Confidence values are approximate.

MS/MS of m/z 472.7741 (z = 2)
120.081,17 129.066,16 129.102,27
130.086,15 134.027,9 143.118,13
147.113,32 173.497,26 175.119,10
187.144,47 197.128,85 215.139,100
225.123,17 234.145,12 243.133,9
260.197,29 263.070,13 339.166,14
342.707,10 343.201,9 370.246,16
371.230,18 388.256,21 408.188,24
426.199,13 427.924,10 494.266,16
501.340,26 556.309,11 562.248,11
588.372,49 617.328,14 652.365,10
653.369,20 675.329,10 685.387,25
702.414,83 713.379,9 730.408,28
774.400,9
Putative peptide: EINSLQLK [0.99]
PTMs: none; Precursor error: -0.2 ppm; Matched intensity: 55%; Bond coverage: 6 of 7
Assigned peaks: y1-H2O at 129.102 | y1-NH3 at 130.086 | y1 at 147.113 | a2 at 215.139 | b2-H2O at 225.123 | b2 at 243.133 | y2 at 260.197 | b3-H2O at 339.166 | y6-H2O²⁺ at 342.707 | y6-NH3²⁺ at 343.201 | y3-H2O at 370.246 | y3-NH3 at 371.230 | y3 at 388.256 | b4-H2O at 426.199 | y4 at 501.340 | y5 at 588.372 | y6-NH3 at 685.387 | y6 at 702.414

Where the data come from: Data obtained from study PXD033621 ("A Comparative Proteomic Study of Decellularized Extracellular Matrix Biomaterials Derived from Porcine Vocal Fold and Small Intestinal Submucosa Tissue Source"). Species: Sus scrofa. The sample: material: vocal fold; treatment: decellularized. Proteins were proteolysed with trypsin. The instrument was Orbitrap Fusion.